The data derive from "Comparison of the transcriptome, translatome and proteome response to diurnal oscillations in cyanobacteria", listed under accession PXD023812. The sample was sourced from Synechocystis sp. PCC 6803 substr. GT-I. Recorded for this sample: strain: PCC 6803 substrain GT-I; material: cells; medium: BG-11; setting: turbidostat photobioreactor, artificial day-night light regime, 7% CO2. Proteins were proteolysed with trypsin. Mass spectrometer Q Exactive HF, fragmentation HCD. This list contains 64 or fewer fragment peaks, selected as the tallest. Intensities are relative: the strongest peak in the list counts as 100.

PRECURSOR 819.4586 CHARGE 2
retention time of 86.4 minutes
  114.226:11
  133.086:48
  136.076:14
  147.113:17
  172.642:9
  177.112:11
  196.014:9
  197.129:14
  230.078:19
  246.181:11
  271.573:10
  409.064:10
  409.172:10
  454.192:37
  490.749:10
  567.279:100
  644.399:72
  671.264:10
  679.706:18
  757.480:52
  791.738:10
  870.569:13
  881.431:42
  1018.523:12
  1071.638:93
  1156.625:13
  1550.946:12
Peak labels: 147.11 y1; 197.13 a2; 230.08 int. DN; 246.18 y2; 454.19 b4; 567.28 b5; 644.40 y6; 757.48 y7; 870.57 y8; 881.43 b8; 1071.64 y10
Putative IDs: {"[Gln->pyro-Glu]-QLDNLSNLIGELVVK": "99%"}
Calculated mass: 1636.9036 Da | Intensity explained: 68% | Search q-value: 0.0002 | Organism: Synechocystis sp. | Order not shown by the fragments: Q1-N4, S6-N7, G10-V13